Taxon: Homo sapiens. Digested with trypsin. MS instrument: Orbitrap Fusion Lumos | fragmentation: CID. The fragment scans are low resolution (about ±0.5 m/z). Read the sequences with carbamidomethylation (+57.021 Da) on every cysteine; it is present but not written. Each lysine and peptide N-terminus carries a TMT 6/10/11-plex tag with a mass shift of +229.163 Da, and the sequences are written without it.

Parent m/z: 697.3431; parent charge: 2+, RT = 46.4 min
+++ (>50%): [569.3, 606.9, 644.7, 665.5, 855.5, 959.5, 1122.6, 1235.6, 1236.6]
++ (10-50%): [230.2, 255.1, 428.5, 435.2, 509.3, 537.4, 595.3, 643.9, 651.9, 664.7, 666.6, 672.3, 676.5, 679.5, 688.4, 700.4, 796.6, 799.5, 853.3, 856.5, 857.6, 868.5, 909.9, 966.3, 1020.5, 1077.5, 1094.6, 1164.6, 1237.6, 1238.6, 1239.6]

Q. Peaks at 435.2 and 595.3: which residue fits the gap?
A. For a gap of 160.1, the match is cysteine (C) with carbamidomethylation, with residue mass 160.0.

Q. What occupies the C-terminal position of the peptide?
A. R, arginine.

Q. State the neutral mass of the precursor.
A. 1392.672 Da, which is the difference m/z − 1.00728 multiplied by 2.

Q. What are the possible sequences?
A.
1. SGYYVCYPR (confident)

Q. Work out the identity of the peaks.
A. b_7 (1122.6) | b_6 (959.5) | y_6 (857.6) | b_5 (799.5) | precursor-H2O(2+) (688.4) | y_8 (1077.5) | b_3 (537.4) | y_2-NH3 (255.1) | y_3 (435.2) | a_3 (509.3) | y_4 (595.3) | b_4 (700.4) | a_7 (1094.6) | y_7 (1020.5)

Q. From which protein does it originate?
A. T-cell surface glycoprotein CD3 epsilon chain (CD3E, P07766), residues 93 to 101.